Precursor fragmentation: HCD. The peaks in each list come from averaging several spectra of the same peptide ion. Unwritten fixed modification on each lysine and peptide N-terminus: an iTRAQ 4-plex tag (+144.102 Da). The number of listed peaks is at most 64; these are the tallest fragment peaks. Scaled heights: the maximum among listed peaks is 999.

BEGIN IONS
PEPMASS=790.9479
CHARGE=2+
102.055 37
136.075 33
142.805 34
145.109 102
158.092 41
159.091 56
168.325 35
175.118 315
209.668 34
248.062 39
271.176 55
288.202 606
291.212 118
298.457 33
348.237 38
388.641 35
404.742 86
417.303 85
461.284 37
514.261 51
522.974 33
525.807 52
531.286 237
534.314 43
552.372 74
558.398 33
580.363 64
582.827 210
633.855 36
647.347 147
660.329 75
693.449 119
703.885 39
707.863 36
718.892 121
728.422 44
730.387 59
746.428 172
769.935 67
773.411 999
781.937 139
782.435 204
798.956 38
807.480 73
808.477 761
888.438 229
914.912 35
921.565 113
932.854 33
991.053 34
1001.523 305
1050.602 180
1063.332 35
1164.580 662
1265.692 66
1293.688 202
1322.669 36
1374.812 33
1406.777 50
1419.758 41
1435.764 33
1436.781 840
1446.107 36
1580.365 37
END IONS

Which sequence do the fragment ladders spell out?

The precursor ion (m/z 790.9479, charge 2+) has a neutral mass of 1579.881 Da.

The y series is read from the C-terminus and starts from water plus a proton (19.018):
y1 175.118: +156.100 = R
y2 288.202: +113.084 = L/I
y4 531.286: +243.084 = maybe D + Q, or E + N, or G + W; order not shown
y5 660.329: +129.043 = E
y6 773.411: +113.082 = L/I
y7 888.438: +115.027 = D
y8 1001.523: +113.085 = L/I
y9 1164.580: +163.057 = Y
The gap from the last y ion to the whole peptide (MH+) is 416.31, which corresponds to K(+144.10) with the terminal +144.10

For the b series, read from the N-terminus and start from a proton (1.007):
b1 417.303: +416.296 = K(+144.10) with the terminal +144.10
b2 580.363: +163.060 = Y
b3 693.449: +113.086 = L/I
b4 808.477: +115.028 = D
b5 921.565: +113.088 = L/I
b6 1050.602: +129.037 = E
b8 1293.688: +243.086 = maybe D + Q, or E + N, or G + W; order not shown
b9 1406.777: +113.089 = L/I
Going from the last b ion to the whole peptide (MH+ minus water): 156.10 = R

Result: KYLDLE(243.086 Da)LR, incomplete where a mass is shown. L stands for leucine or isoleucine, which have the same mass.

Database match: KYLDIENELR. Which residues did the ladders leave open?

Gap 243.086 -> NE (243.086)
The whole peptide comes to 1579.881 Da, against 1579.881 measured.

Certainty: near certain
Explained peaks: 773.411 y6 | 808.477 b4 | 1164.580 y9 | 288.202 y2 | 175.118 y1 | 1001.523 y8 | 531.286 y4 | 888.438 y7 | 582.827 b7 2+ | 782.435 prec-NH3 2+ | 1293.688 b8 | 1050.602 b6 | 647.347 b8 2+ | 781.937 prec-H2O 2+ | 693.449 b3 | 921.565 b5 | 145.109 tag ion | 417.303 b1 | 660.329 y5 | 552.372 a2 | 1265.692 a8 | 580.363 b2 | 271.176 y2-NH3 | 525.807 b6 2+ | 514.261 y4-NH3 | 1406.777 b9 | 158.092 y1-NH3 | 703.885 b9 2+ | 102.055 immonium E | 461.284 b5 2+ | 136.075 immonium Y